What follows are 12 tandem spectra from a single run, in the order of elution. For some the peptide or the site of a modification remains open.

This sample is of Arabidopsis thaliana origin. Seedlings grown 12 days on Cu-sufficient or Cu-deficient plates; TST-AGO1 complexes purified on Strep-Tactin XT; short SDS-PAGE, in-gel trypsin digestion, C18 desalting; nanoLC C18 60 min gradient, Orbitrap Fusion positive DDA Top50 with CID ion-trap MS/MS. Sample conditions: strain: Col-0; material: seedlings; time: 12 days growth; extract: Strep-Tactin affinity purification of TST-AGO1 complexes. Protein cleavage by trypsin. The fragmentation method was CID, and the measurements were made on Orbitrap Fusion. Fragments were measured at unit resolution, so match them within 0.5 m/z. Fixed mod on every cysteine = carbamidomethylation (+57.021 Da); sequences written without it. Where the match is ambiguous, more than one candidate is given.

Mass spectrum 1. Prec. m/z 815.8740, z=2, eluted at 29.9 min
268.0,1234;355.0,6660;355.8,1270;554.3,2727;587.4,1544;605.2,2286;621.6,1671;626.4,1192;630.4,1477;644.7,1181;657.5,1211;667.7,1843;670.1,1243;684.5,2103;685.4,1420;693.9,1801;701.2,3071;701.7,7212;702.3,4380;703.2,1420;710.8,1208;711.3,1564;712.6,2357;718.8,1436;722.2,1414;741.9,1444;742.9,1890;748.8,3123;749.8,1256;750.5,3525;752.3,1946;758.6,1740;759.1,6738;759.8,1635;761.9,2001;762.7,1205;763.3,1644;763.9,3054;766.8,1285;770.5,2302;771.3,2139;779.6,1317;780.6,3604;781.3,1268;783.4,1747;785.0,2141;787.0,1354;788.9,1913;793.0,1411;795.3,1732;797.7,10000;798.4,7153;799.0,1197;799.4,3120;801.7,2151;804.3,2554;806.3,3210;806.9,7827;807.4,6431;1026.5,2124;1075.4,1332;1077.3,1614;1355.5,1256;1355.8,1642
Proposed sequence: KPYTN(+0.98)GSNVDYDTR
Estimated confidence: high, 95%
Molecular formula: C69H103N19O27; Matched intensity: 12%
Fragment matches:
554.3	y4
1026.5	y9
605.2	b5
1077.3	b10
1355.5	b12
587.4	b5-H2O
806.9	precursor-H2O++

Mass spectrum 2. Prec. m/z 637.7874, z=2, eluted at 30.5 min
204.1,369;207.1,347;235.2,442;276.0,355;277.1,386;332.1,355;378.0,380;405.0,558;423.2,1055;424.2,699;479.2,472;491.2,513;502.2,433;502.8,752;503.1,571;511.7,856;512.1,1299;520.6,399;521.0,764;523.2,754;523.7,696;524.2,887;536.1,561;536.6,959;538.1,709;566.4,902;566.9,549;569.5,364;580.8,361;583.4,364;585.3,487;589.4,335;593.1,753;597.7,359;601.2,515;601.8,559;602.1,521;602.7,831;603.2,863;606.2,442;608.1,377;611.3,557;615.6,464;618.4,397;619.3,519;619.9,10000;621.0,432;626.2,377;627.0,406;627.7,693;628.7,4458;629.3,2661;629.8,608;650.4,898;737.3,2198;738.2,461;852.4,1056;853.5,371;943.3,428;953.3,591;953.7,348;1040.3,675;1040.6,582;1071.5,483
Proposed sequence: FSSTDSGNFQGK
Estimated confidence: very high, 99%
Molecular formula: C54H79N15O21; Matched intensity: 33%
Fragment matches:
204.1	y2
332.1	y3
479.2	y4
593.1	y5
650.4	y6
737.3	y7
852.4	y8
953.3	y9
1040.3	y10
235.2	b2
423.2	b4
538.1	b5
943.3	b9
1071.5	b10
511.7	y10-H2O++
405.0	b4-H2O
207.1	a2
628.7	precursor-H2O++
738.2	y7 M+1
853.5	y8 M+1

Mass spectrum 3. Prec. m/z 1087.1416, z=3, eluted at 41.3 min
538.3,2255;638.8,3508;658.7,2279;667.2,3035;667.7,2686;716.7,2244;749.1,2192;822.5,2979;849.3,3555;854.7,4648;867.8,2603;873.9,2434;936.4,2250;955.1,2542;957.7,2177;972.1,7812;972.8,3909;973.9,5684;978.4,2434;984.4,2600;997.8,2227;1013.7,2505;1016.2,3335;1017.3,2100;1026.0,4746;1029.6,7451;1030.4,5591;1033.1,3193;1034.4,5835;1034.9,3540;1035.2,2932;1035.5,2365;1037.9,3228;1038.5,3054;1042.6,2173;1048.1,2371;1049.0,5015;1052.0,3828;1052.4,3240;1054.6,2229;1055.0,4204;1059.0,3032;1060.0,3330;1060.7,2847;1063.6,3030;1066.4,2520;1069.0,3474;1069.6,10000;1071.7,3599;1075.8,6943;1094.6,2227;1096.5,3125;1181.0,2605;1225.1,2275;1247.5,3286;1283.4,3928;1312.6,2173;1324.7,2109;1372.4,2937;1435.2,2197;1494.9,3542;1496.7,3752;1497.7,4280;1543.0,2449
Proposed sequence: QAQQQQHYGSHGYPNYYQ(+0.98)SQTEMSLER
Estimated confidence: very low, 25%
Could also be: QAQQQQHYGSHGYPNYYQSQ(+0.98)TEMSLER [very low, 20%]
The doubt is over which residue is modified.
Fragment matches (best match):
1372.4	y11
873.9	y14++
1052.4	y17++
978.4	y24+++
849.3	b7
1026.0	b17++
1543.0	b26++

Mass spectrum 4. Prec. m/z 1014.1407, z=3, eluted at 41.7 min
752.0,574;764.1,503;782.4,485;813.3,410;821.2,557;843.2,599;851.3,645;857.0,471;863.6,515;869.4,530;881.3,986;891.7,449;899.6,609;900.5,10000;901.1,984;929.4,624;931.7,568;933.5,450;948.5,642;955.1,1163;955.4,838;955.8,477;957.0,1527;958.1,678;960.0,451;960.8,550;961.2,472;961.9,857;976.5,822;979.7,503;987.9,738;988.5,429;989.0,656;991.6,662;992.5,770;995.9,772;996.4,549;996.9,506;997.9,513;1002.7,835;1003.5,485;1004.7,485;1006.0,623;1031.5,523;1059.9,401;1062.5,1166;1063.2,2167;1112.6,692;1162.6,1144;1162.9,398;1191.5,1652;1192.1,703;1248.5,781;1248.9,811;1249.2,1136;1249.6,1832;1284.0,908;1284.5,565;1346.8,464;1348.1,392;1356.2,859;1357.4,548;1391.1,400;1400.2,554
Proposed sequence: NGASGSANGTVSQPSAQ(+0.98)GSFTELPSHNPSPR
Estimated confidence: very low, 30%
Could also be: NGASGSANGTVSQPSAQGSFTELPSHN(+0.98)PSPR [very low, 25%]; NGASGSANGTVSQ(+0.98)PSAQGSFTELPSHNPSPR [very low, 10%]; NGASGSAN(+0.98)GTVSQPSAQGSFTELPSHNPSPR [very low, 10%]
The doubt is over which residue is modified.
Fragment matches (best match):
863.6	y16++
955.4	y18++
1063.2	y20++
1112.6	y21++
1191.5	y23++
1248.9	y24++
1356.2	y27++
976.5	y30+++
1284.0	y25++ or b27-H2O++

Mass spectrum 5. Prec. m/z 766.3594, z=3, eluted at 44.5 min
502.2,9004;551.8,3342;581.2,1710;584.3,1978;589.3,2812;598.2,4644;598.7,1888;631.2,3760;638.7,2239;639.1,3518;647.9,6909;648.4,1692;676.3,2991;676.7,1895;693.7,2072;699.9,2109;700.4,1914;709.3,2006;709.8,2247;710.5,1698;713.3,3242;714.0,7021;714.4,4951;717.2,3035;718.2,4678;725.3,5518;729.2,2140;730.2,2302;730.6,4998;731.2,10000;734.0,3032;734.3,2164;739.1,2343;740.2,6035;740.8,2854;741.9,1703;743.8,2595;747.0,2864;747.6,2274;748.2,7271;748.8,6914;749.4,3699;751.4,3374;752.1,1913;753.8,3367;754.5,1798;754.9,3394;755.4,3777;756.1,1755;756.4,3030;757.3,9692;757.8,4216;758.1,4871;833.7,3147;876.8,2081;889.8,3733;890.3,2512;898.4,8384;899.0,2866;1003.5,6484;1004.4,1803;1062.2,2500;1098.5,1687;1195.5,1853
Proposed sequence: DGSHLAN(+0.98)GSANGLVGNNSEPVMR
Estimated confidence: low, 55%
Could also be: DGSHLANGSAN(+0.98)GLVGNNSEPVMR [very low, 30%]
The doubt is over which residue is modified.
Fragment matches (best match):
502.2	y4
631.2	y5
718.2	y6
1003.5	y9
693.7	y13++
729.2	y14++
709.3	y21+++
581.2	b6
1195.5	b13
598.2	b13++
647.9	b14++
676.3	b15++
833.7	b18++
898.4	b19++
1062.2	b22++
589.3	b13-H2O++
1004.4	y9 M+1

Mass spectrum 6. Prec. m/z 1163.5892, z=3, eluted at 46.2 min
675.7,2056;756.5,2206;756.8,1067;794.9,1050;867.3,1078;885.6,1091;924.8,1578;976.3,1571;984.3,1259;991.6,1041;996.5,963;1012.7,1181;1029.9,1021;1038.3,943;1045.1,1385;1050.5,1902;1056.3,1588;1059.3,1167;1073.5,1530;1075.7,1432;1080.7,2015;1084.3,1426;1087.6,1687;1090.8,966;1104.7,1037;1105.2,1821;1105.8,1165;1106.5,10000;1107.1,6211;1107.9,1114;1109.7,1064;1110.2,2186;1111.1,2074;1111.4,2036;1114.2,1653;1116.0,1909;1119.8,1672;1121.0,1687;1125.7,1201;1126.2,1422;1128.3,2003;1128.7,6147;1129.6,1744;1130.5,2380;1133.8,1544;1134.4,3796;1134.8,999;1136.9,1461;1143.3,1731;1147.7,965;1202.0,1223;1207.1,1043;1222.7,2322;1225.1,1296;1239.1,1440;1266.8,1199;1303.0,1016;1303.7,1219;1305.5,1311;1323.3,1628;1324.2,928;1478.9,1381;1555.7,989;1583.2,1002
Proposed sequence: LLNQQNNVMNIQQQQSQQQPLQQPQQQQK isolated at M+1
Estimated confidence: low, 40%
Could also be: LLNQQNN(+0.98)VMNIQQQQSQQQPLQQPQQQQK [very low, 5%]; LLNQQN(+0.98)NVMNIQQQQSQQQPLQQPQQQQK [very low, 5%]; LLN(+0.98)QQNNVMNIQQQQSQQQPLQQPQQQQK [very low, 5%]
The extra dalton could be deamidation or an isotope peak.
Fragment matches (best match):
756.5	y6
1012.7	y8
1125.7	y9
1222.7	y10
1478.9	y12
1133.8	b19++
1303.0	b22++

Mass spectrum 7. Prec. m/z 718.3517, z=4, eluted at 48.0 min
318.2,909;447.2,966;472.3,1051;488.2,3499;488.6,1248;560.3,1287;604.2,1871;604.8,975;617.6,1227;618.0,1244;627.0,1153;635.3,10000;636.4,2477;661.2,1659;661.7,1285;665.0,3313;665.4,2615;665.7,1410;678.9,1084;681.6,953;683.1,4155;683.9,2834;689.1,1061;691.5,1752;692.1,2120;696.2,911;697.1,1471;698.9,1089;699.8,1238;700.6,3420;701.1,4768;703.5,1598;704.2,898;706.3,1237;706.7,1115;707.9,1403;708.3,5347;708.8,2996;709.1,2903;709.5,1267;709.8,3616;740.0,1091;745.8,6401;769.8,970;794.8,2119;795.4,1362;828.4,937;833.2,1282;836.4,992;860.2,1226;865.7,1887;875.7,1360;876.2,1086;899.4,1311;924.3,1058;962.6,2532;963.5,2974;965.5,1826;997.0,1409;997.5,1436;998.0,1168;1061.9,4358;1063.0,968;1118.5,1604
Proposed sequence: SGMLVQDPTKEPKHDDVDEIFNQAR isolated at M+1
Estimated confidence: high, 85%
Molecular formula: C122H193N35O43S; Matched intensity: 33%
Fragment matches:
635.3	y5
318.2	y5++
828.4	b8
706.3	b13++
997.0	b18++
665.0	b18+++
1061.9	b19++
708.3	b19+++
745.8	b20+++
488.2	y4 or b5
794.8	y20+++ or b21+++
636.4	y5 M+1

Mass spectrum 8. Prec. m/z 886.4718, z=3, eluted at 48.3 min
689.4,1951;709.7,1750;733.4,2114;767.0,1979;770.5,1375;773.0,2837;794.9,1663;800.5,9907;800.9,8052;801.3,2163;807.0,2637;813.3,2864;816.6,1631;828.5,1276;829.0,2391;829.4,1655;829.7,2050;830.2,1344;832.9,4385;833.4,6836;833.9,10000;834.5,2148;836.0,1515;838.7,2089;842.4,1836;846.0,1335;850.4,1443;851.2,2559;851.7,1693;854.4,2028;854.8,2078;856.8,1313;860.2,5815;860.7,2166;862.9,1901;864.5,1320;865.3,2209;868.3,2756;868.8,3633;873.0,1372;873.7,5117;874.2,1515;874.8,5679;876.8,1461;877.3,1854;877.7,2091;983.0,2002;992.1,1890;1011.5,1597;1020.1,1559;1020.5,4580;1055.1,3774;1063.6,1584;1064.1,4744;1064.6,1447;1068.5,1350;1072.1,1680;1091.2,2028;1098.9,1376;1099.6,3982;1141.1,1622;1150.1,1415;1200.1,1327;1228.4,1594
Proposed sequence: AADTTASGPLFQQRPYPSPGAVLRR isolated at M+1
Estimated confidence: moderate, 65%
Could also be: AADTTASGPLFQ(+0.98)QRPYPSPGAVLRR [very low, 10%]; AADTTASGPLFQQ(+0.98)RPYPSPGAVLRR [very low, 10%]
The extra dalton could be deamidation or an isotope peak.
Fragment matches (best match):
813.3	y14++
1020.5	y18++
1063.6	y19++
1099.6	y20++
1200.1	y22++
800.5	y22+++

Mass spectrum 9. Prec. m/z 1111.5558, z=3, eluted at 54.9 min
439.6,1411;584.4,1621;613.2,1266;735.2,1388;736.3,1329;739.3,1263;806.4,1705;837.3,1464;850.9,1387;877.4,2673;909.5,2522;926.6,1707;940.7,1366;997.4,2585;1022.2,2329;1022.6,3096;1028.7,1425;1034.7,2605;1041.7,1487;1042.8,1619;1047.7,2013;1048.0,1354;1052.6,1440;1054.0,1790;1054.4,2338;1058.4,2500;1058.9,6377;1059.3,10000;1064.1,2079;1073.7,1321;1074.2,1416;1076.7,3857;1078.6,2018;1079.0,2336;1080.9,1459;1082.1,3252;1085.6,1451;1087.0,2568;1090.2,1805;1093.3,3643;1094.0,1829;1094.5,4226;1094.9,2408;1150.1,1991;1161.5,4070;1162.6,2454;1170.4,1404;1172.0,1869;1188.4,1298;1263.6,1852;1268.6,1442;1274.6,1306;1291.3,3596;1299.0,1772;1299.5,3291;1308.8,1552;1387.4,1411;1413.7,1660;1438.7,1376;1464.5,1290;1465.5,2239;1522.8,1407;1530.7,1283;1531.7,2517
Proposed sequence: GMNGSAPVKPLNQSALYGNSALGGGLAAGYQDPR isolated at M+1
Estimated confidence: high, 85%
Molecular formula: C143H227N43O47S; Matched intensity: 18%
Fragment matches:
735.2	y6
806.4	y7
877.4	y8
1161.5	y12
1274.6	y13
940.7	y19++
1052.6	b11
1172.0	b25++
1263.6	b27++
1299.5	b28++
1530.7	b32++
1162.6	y12 M+1

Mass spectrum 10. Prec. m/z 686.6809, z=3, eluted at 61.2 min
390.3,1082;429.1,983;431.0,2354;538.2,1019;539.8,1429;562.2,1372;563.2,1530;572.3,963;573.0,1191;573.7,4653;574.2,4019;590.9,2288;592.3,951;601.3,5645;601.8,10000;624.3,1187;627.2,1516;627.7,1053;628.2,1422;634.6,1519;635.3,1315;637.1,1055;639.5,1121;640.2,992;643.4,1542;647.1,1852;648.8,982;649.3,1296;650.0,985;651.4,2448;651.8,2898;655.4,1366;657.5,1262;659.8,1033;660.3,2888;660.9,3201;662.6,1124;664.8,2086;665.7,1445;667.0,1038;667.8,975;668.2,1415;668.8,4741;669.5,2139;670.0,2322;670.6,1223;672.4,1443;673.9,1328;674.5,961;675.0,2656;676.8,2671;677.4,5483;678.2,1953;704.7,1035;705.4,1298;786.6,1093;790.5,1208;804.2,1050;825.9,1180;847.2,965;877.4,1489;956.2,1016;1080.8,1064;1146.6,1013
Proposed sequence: TAGYQALVQFTDAETATAAK isolated at M+1
Estimated confidence: high, 85%
Molecular formula: C90H141N23O32; Matched intensity: 16%
Fragment matches:
390.3	y4
562.2	y6
877.4	y9
563.2	y11++
627.2	y12++
676.8	y13++
592.3	b6
705.4	b7
590.9	b11++
956.2	b19++
574.2	b6-H2O

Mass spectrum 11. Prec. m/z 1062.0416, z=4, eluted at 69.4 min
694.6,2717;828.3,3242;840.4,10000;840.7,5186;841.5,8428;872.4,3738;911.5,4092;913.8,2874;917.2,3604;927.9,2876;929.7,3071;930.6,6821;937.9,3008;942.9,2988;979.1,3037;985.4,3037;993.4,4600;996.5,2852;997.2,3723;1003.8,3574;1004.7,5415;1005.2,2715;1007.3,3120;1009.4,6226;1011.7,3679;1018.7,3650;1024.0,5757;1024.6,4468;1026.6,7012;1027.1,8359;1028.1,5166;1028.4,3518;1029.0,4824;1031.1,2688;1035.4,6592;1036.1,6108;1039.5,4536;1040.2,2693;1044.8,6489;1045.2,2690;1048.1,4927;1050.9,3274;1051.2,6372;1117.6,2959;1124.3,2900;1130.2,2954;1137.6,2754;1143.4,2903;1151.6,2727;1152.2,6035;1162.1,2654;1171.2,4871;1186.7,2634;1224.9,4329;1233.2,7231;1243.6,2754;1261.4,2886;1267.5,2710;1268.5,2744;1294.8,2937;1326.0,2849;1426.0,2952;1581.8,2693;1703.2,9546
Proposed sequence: LLSLQPTSADVVYKEVNDSELSSPSSDNLEDAPPSISLVK isolated at M+1
Estimated confidence: high, 85%
Molecular formula: C184H299N45O69; Matched intensity: 16%
Fragment matches:
840.7	y8
1268.5	y12
1028.4	y20++
694.6	b13++
929.7	b17++
1151.6	b21++
1137.6	y11-H2O
911.5	y9 or b9
1026.6	y10 or b10
1703.2	y32++ or b32++

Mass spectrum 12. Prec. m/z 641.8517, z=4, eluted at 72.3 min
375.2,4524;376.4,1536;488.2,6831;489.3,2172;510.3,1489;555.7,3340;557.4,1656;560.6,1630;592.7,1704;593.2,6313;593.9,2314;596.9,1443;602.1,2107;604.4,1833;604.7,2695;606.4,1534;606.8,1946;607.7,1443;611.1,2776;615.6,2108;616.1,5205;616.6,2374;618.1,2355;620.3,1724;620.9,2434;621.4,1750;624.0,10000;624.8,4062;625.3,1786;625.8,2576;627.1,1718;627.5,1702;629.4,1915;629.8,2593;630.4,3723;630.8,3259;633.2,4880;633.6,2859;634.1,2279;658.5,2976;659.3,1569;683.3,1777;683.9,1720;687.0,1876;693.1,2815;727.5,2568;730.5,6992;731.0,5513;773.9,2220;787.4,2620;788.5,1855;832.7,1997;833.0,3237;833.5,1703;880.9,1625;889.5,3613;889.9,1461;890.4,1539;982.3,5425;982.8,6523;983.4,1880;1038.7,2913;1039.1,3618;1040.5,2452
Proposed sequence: FVLEHVEEKNVEPLLEGLLEAR isolated at M+1
Estimated confidence: high, 95%
Molecular formula: C116H187N29O36; Matched intensity: 23%
Fragment matches:
375.2	y3
488.2	y4
658.5	y6
787.4	y7
620.3	y11++
832.7	b14++
593.2	b15+++
982.3	b17++
730.5	b19+++
376.4	y3 M+1
659.3	y6 M+1